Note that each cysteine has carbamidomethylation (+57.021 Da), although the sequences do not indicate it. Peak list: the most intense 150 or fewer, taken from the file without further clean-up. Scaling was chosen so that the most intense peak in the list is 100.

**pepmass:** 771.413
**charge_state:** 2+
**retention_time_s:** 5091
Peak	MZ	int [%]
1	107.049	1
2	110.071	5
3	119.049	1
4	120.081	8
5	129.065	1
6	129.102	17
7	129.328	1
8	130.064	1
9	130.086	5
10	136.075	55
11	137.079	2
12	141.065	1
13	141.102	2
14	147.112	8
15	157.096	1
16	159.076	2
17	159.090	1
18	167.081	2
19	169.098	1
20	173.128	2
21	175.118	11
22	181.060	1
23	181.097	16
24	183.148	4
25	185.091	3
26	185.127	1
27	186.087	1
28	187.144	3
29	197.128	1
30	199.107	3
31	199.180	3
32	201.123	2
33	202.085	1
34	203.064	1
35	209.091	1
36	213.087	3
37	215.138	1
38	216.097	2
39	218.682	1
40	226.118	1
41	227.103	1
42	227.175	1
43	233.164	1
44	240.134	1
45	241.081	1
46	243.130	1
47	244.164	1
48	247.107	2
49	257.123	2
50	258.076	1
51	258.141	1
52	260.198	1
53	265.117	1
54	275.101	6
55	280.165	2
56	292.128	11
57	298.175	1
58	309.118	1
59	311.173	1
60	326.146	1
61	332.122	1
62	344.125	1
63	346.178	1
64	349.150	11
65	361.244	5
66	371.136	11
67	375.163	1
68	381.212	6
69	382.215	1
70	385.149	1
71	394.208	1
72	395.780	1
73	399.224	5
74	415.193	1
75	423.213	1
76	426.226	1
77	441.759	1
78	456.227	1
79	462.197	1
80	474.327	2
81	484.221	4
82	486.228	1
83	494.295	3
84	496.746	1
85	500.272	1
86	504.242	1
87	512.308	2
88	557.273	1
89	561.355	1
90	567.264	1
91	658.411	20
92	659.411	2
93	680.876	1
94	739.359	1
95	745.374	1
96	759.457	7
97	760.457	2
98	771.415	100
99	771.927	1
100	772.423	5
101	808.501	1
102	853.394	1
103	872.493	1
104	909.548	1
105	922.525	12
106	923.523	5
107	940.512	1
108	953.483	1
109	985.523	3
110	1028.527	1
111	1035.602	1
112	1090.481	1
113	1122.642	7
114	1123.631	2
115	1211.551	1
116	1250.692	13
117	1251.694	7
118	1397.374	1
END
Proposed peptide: YQGASIYTPSLTIK
Confidence: 99%
Mods: none
Molecular formula: C71H112N16O22
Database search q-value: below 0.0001
Protein match: Uncharacterized protein (MEDL_51380, A0A8S3UDI1)
Position in protein: 327-340
Species: Mytilus edulis
Order not shown by the fragments: Y1-Q2
Fragment assignments: 129.065: int. GA, 129.102: y1-H2O+, 130.086: y1-NH3+, 136.075: imm. Y, 137.079: imm. Y iso1, 141.065: int. AS-H2O, 147.112: y1+, 157.096: int. PS-CO, 159.076: int. AS, 167.081: int. PS-H2O, 173.128: int. SI-CO, 181.097: int. TP-H2O, 185.091: int. PS, 186.087: int. QG, 187.144: int. LT-CO, 197.128: int. LT-H2O, 199.107: int. TP, 201.123: int. SI, 215.138: int. LT, 216.097: int. GAS, 247.107: int. YT-H2O, 257.123: int. QGA, 260.198: y2+, 265.117: int. YT, 275.101: b2-NH3+, 280.165: int. PSL-H2O, 292.128: b2+, 298.175: int. PSL, 332.122: b3-NH3+, 349.150: b3+, 361.244: y3+, 399.224: int. TPSL, 474.327: y4+, 512.308: int. PSLTI, 561.355: y5+, 658.411: y6+, 659.411: y6+ iso1, 680.876: y13-H2O++, 759.457: y7+, 760.457: y7+ iso1, 771.415: precursor++, 922.525: y8+, 923.523: y8+ iso1, 1035.602: y9+, 1122.642: y10+, 1250.692: y12+, 1251.694: y12+ iso1

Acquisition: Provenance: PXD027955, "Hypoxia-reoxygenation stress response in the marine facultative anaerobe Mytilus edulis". Species: Mytilus edulis. Recorded for this sample: material: digestive gland mitochondria; extract: phosphoprotein enrichment; treatment: normoxic control. Digestion of the proteins employed trypsin. Tandem mass spectra were obtained on Q Exactive.